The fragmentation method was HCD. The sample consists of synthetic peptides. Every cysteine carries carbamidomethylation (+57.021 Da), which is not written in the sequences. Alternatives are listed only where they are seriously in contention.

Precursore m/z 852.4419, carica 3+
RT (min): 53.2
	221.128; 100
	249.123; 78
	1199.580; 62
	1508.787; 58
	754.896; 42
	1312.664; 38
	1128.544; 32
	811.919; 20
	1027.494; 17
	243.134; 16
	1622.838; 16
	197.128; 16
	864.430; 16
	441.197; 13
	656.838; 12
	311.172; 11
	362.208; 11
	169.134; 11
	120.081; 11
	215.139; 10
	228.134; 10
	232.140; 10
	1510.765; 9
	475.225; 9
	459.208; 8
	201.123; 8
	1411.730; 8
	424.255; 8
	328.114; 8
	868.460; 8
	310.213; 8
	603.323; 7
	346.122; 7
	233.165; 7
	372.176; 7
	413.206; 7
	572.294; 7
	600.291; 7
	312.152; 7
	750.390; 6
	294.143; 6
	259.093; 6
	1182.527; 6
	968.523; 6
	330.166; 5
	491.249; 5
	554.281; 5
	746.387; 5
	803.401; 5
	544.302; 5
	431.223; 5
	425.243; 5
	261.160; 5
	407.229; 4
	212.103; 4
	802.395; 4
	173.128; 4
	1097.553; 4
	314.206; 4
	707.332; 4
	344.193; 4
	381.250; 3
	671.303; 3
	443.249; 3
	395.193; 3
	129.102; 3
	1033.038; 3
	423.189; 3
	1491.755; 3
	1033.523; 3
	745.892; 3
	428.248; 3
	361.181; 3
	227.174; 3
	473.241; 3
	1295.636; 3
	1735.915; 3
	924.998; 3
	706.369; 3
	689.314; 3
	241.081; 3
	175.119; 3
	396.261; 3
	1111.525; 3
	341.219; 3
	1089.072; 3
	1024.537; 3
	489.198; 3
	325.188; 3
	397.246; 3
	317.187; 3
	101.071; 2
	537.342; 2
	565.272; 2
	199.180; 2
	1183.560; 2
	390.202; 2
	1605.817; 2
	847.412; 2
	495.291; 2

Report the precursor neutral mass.
The m/z less the proton mass (1.00728), all multiplied by 3, is 2554.304 Da.

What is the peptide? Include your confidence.
* TFIEESLLNPVIATYNFKNEGR	99%

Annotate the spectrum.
{"imm(F)": 120.081, "internal-PV-CO": 169.134, "internal-SL-CO": 173.128, "y(1)": 175.119, "internal-PV": 197.128, "internal-LL-CO": 199.180, "internal-SL": 201.123, "internal-NP": 212.103, "internal-IE-CO": 215.139, "a(2)": 221.128, "internal-LL": 227.174, "internal-LN": 228.134, "y(2)": 232.140, "internal-FI-CO": 233.165, "internal-EE-H2O": 241.081, "internal-IE": 243.134, "b(2)": 249.123, "internal-EE": 259.093, "internal-FI": 261.160, "internal-PVI": 310.213, "internal-NPV": 311.172, "internal-SLL": 314.206, "internal-LNP": 325.188, "internal-EES-H2O": 328.114, "internal-ESL": 330.166, "internal-LLN": 341.219, "b(3)-H2O": 344.193, "internal-EES": 346.122, "y(3)": 361.181, "b(3)": 362.208, "internal-IEE": 372.176, "internal-PVIA": 381.250, "internal-FIE": 390.202, "internal-LNPV": 424.255, "internal-SLLN": 428.248, "internal-ESLL": 443.249, "internal-IEES": 459.208, "b(4)-H2O": 473.241, "y(4)": 475.225, "b(4)": 491.249, "y(10)^2": 600.291, "y(5)": 603.323, "y(11)^2": 656.838, "b(6)-H2O": 689.314, "y(12)^2": 706.369, "b(6)": 707.332, "y(13)-H2O^2": 745.892, "y(13)-NH3^2": 746.387, "y(6)": 750.390, "y(13)^2": 754.896, "b(7)-H2O": 802.395, "y(14)-NH3^2": 803.401, "y(14)^2": 811.919, "y(7)-NH3": 847.412, "y(7)": 864.430, "y(15)^2": 868.460, "y(16)^2": 924.998, "y(17)^2": 968.523, "y(8)": 1027.494, "y(18)^2": 1033.038, "b(19)-H2O^2": 1089.072, "y(19)^2": 1097.553, "y(9)-NH3": 1111.525, "y(9)": 1128.544, "y(10)": 1199.580, "y(11)-NH3": 1295.636, "y(11)": 1312.664, "y(12)": 1411.730, "y(13)-NH3": 1491.755, "y(13)": 1508.787, "y(14)": 1622.838, "y(15)": 1735.915}

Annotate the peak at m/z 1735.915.
The ion y(15) accounts for m/z 1735.915: the last 15 residues (LNPVIATYNFKNEGR), charge 1+.